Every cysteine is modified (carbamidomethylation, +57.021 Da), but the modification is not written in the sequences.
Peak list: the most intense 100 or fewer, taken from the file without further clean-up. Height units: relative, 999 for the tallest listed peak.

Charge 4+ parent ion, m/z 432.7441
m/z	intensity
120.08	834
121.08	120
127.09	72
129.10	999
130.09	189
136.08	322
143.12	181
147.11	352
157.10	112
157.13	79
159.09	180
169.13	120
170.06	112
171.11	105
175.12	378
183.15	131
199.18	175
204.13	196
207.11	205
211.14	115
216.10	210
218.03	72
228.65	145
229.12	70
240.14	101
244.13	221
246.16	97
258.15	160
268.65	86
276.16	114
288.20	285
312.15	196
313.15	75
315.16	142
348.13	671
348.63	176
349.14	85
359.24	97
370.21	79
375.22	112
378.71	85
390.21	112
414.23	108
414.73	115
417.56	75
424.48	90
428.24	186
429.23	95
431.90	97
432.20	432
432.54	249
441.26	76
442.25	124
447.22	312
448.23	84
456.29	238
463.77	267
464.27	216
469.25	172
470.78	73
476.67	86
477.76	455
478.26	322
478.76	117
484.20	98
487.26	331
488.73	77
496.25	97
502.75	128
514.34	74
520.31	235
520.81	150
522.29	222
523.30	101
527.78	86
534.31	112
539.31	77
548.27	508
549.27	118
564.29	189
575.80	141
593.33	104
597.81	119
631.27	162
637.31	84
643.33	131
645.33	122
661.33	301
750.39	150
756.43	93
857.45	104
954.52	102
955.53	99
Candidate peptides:
1) KDSDKPIVAILTNEGK	99%
Modifications: none
Chemical formula: C75H130N20O26
Precursor mass error: +0.5 ppm
Backbone bonds with an ion: 8 of 15
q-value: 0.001
From protein: Protein disulfide-isomerase (pdi-3, G5ED07)
Position in protein: 309-324
Residues the ladder does not order: K1-D2, S3-V8, N13-E14
Matched peaks: y1-18 at 129.10, y1-17 at 130.09, y1 at 147.11, y2 at 204.13, b2 at 244.13, y3-18 at 315.16, y7-18^2 at 378.71, y8-18^2 at 414.23, y8-18^2 iso1 at 414.73, precursor-18^4 at 428.24, b8^2 at 442.25, y4 at 447.22, y9-18^2 at 463.77, y9-18^2 iso1 at 464.27, b9-17^2 at 469.25, b9^2 at 477.76, b9^2 iso1 at 478.26, y10-18^2 at 520.31, y10-18^2 iso1 at 520.81, b10^2 at 534.31, y5 at 548.27, y5 iso1 at 549.27, y6-18 at 643.33, y7-18 at 756.43, b9 at 954.52

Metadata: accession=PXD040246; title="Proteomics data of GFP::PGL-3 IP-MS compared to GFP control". This sample is of Caenorhabditis elegans origin. Sample conditions: material: embryos; treatment: heat stress (26 °C); extract: GFP-Trap immunoprecipitation. The digesting enzyme was trypsin. Recorded with HCD fragmentation (instrument: Orbitrap Exploris 480).